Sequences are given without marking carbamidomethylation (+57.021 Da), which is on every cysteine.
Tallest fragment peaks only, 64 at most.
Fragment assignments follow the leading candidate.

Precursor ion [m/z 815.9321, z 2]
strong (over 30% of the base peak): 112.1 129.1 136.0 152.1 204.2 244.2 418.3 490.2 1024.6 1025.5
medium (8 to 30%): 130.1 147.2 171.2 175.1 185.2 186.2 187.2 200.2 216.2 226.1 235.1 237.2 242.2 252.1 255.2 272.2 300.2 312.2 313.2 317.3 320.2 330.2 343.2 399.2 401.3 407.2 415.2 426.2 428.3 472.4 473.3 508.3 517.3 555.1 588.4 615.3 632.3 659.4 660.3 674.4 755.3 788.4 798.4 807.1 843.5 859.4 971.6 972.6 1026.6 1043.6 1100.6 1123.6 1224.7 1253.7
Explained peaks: 147.2 [y1 +K] | 204.2 [y2 +G] | 317.3 [y3 +L] | 418.3 [y4 +T] | 588.4 [y6 +GL] | 659.4 [y7 +A] | 843.5 [y9 +AL] | 971.6 [y10 +Q] | 555.1 [y11^2 +H] | 175.1 [b2 +SS] | 660.3 [b6] | 788.4 [b7 +Q] | 859.4 [b8 +A] | 972.6 [b9 +L] | 1043.6 [b10 +A] | 1100.6 [b11 +G] | 129.1 [y1-H2O] | 186.2 [y2-H2O] | 300.2 [y3-NH3] | 401.3 [y4-NH3] | 320.2 [b3-H2O] | 632.3 [a6] | 807.1 [precursor-H2O^2] | 136.0 [imm(Y)]
Possible identities:
#1 SSYANHQALAGLTLGK | confident
Monoisotopic mass: 1629.8475 Da | Mass error: +1.3 ppm | Share of listed intensity explained: 42% | Bonds covered: 12 of 15 | Taxon: Escherichia coli

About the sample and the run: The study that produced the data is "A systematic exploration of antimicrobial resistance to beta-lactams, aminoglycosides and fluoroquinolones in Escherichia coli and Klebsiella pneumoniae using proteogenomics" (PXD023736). Taxonomy: Escherichia coli. Sample details: material: cell pellet; medium: Mueller-Hinton II broth; time: overnight culture. The proteins underwent trypsin digestion. Tandem mass spectra were obtained on Orbitrap Fusion Lumos by means of HCD fragmentation. The fragment scans are low resolution (about ±0.5 m/z).